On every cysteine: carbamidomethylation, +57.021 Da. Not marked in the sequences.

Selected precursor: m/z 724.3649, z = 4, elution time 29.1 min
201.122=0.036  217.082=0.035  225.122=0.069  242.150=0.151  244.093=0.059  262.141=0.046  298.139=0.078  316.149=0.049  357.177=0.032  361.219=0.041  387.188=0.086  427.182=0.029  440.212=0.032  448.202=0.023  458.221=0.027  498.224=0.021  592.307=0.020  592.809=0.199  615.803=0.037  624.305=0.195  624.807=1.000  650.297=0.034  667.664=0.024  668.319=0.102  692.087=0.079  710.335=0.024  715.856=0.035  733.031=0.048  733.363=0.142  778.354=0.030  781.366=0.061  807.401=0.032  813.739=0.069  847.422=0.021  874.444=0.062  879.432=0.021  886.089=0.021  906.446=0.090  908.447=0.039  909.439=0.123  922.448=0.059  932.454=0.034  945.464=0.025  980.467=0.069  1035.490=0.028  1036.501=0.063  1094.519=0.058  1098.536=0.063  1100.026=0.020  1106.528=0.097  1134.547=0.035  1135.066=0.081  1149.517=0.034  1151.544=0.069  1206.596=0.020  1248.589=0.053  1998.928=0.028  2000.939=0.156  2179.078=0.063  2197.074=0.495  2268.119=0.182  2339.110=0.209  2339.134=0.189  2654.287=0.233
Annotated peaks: 225.122 b2-NH3, 242.150 b2, 262.141 y2, 357.177 b3, 440.212 b4-H2O, 448.202 y4, 458.221 b4, 650.297 y6, 778.354 y7, 874.444 y16++, 906.446 y8, 1035.490 y9, 1098.536 y20++, 1106.528 y10
Proposed sequence: IQDTVAAPVHDDVKEAVAEKQTTGEDK [0.90]
Formula: C122H200N34O47
Monoisotopic mass: 2893.4305 Da
Precursor error: -0.0 ppm
Explained intensity: 14%
Taxon: Sordaria macrospora
Neutral mass: 2893.430 Da
Residues the ladder does not order: I1-Q2, V5-A7, P8-D11, D12-V17, G24-E25, D26-K27
Apparently also in the isolation window: LSPGGGATEM[+15.9949]AVSVR, charge 2, m/z 724.36; its peaks: 201.122 b2, 361.219 y3, 807.401 y7, 908.447 y8, 1036.501 y10

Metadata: The sample derives from Sordaria macrospora. Sample conditions: strain: R19027 (wild type); genotype: wild type; genome: PRJNA391581; material: mycelium; time: 7 days; medium: BMM liquid medium; method: trypsin digestion, pH 8. Proteolytic enzyme: trypsin.